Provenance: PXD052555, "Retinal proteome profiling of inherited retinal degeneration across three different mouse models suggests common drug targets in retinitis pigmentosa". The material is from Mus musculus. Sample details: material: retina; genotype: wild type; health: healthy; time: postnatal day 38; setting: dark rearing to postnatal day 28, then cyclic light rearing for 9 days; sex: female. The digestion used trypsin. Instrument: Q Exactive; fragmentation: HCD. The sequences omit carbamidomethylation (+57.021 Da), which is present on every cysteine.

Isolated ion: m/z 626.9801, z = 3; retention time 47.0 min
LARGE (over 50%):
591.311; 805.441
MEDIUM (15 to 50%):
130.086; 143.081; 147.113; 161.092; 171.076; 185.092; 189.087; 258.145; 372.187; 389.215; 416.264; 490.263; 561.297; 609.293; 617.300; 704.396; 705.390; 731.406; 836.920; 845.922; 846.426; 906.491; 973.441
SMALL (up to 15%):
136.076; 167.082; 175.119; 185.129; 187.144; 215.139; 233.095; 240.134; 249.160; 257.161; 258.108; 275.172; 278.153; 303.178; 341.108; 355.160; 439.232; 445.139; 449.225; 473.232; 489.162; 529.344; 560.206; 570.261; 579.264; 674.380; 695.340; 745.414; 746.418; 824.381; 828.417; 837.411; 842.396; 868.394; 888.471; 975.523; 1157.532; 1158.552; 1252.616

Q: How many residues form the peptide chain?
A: The peptide is 17 residues long.

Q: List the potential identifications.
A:
1. STSTLHTNMTTLTTNQK - 99%

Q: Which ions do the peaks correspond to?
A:
147.113 → y1
275.172 → y2
389.215 → y3
490.263 → y4
591.311 → y5
704.396 → y6
805.441 → y7
906.491 → y8
1252.616 → y11
845.922 → y15++
189.087 → b2
842.396 → b8
973.441 → b9
695.340 → b13++
130.086 → y1-NH3
257.161 → y2-H2O
258.145 → y2-NH3
372.187 → y3-NH3
473.232 → y4-NH3
888.471 → y8-H2O
836.920 → y15-H2O++
837.411 → y15-NH3++
171.076 → b2-H2O
258.108 → b3-H2O
609.293 → b6-H2O
824.381 → b8-H2O
1157.532 → b11-H2O
579.264 → b11-H2O++
161.092 → a2
187.144 → internal-TL-CO
215.139 → internal-TL
233.095 → internal-MT
439.232 → internal-STLH
846.426 → y15++ isotope

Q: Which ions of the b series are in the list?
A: b2, b8, b9 and b13.